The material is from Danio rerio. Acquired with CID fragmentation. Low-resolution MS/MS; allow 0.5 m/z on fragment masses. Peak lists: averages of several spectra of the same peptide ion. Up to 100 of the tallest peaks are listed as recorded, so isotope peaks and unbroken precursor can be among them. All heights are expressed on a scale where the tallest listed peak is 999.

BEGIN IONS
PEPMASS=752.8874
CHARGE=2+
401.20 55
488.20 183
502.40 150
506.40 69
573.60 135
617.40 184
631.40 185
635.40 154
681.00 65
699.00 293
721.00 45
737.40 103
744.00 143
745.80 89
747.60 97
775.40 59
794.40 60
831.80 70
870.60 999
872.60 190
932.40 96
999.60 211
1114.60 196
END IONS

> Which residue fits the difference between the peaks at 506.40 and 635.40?
The match is glutamate (E): gap 129.00, residue mass 129.04.

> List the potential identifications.
- SGVM[Oxidation]DEPSIATILR (confidence 0.99)

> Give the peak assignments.
401.20: y(3)
488.20: b(5)-H2O
502.40: y(4)
506.40: b(5)
573.60: y(5)
617.40: b(6)-H2O
631.40: y(11)^2
635.40: b(6)
681.00: y(12)^2
744.00: parent-H2O^2
870.60: y(8)
932.40: b(9)
999.60: y(9)
1114.60: y(10)

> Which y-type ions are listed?
y3, y4, y5, y8, y9, y10, y11 and y12.

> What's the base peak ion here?
m/z 870.60 corresponds to y(8), i.e. the last 8 residues (PSIATILR), charge 1+.

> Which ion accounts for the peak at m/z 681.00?
The annotation at m/z 681.00 is y(12)^2, which stands for the last 12 residues (VMDEPSIATILR), charge 2+.